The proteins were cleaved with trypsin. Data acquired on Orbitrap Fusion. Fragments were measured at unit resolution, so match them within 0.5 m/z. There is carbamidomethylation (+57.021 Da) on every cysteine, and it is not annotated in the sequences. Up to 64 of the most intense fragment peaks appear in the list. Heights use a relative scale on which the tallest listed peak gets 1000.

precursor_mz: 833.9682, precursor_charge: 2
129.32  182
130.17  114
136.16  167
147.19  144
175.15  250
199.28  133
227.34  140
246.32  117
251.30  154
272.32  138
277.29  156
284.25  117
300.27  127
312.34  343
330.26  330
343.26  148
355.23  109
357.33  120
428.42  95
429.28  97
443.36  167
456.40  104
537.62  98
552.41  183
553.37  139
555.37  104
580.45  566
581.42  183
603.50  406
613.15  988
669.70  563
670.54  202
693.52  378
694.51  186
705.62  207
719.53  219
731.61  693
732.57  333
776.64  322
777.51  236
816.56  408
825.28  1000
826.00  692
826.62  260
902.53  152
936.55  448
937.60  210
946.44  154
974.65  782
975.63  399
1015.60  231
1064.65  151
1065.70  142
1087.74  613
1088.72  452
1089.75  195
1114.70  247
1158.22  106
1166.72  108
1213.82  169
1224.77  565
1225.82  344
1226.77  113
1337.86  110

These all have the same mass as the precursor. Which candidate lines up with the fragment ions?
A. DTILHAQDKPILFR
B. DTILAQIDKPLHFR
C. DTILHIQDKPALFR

Best fit: C
Tally of matched b and y ions: 10 for A, 9 for B and 16 for C.

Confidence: 0.99
Explained peaks:
ion	m/z
precursor-18^2+	825.28
y10^2+	613.15
y8	974.65
y6	731.61
y9	1087.74
b5	580.45
y10	1224.77
y11^2+	669.70
y9 13C	1088.72
b8	936.55
y5	603.50
y8 13C	975.63
b6	693.52
y10 13C	1225.82
b3-18	312.34
y6 13C	732.57
b3	330.26
y13^2+	776.64
y1	175.15
b8 13C	937.60
b6 13C	694.51
a5	552.41
b5 13C	581.42
b4	443.36
b9	1064.65
b2-18	199.28
y11	1337.86